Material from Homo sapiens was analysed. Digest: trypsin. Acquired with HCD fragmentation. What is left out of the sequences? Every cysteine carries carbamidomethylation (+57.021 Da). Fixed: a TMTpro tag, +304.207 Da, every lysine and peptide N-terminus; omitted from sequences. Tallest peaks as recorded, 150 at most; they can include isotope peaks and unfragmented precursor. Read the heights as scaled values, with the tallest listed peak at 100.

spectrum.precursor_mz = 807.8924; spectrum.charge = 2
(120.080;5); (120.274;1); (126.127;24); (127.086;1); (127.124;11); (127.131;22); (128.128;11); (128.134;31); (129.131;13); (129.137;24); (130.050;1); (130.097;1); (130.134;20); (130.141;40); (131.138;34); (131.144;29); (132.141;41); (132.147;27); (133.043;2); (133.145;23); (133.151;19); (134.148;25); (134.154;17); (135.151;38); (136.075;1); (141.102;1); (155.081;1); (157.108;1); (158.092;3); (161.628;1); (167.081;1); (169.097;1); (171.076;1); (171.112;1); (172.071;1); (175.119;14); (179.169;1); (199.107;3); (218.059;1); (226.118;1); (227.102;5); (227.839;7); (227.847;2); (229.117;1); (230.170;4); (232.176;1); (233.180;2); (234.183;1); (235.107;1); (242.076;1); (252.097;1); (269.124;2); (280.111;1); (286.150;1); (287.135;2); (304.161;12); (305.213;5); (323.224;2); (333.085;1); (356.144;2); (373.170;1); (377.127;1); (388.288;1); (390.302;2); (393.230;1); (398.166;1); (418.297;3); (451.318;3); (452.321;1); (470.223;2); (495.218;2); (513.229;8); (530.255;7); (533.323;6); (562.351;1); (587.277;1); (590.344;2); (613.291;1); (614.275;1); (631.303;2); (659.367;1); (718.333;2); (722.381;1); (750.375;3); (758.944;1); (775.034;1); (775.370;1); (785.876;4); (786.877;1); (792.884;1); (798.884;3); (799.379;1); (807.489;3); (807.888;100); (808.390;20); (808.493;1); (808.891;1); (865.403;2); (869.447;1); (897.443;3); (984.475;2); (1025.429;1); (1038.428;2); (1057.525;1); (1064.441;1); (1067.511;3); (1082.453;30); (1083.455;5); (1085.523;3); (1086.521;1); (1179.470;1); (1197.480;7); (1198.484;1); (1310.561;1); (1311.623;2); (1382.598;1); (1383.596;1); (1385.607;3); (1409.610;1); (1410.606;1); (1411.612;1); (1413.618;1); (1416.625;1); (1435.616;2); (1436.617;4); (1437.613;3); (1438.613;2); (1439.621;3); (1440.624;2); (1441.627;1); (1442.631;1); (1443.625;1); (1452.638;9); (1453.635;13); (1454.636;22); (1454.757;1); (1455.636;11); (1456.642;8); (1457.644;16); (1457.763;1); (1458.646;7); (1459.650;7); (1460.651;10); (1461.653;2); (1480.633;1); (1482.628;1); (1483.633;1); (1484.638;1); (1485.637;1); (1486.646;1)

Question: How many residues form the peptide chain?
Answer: Number of residues: 11.

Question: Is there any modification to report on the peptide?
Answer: No reportable modification.

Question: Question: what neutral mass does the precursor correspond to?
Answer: Using (m/z − 1.00728) × 2, the mass is 1613.770 Da.

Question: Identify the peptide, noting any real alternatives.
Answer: LDGCFSTPEER (prob. 99%)

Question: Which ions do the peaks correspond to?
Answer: 807.888 is prec(2+), 132.141 is reporter, 130.141 is reporter, 135.151 is reporter, 131.138 is reporter, 128.134 is reporter, 1082.453 is y9, 131.144 is reporter, 132.147 is reporter, 134.148 is reporter, 129.137 is reporter, 126.127 is reporter, 133.145 is reporter, 127.131 is reporter, 130.134 is reporter, 808.390 is prec(2+)+i, 133.151 is reporter, 134.154 is reporter, 175.119 is y1, 129.131 is reporter, 304.161 is y2, 128.128 is reporter, 127.124 is reporter, 1197.480 is y10, 530.255 is y4, 533.323 is b2, 305.213 is whole tag, 1083.455 is y9+i, 120.080 is imm. F, 227.102 is int PE, 750.375 is b4, 1085.523 is b7, 199.107 is int TP, 798.884 is prec-18(2+), 418.297 is b1, 1067.511 is b7-18, 158.092 is y1-17, 897.443 is b5, 984.475 is b6, 865.403 is y7, 718.333 is y6, 1311.623 is b9, 356.144 is int PEE, 133.043 is imm. C(cam), 631.303 is y5, 390.302 is a1, 590.344 is b3, 287.135 is y2-17, 218.059 is int GC, 722.381 is a4, 333.085 is int DGC, 869.447 is a5, 799.379 is prec-18(2+)+i, 1198.484 is y10+i, 613.291 is y5-18, 1057.525 is a7, 157.108 is y1-18, 1086.521 is b7+i, 1025.429 is y8, 286.150 is y2-18, 614.275 is y5-17, 1064.441 is y9-18, 171.112 is int TP-28, 235.107 is int FS, 562.351 is a3, 1179.470 is y10-18, 808.891 is prec(2+)+2i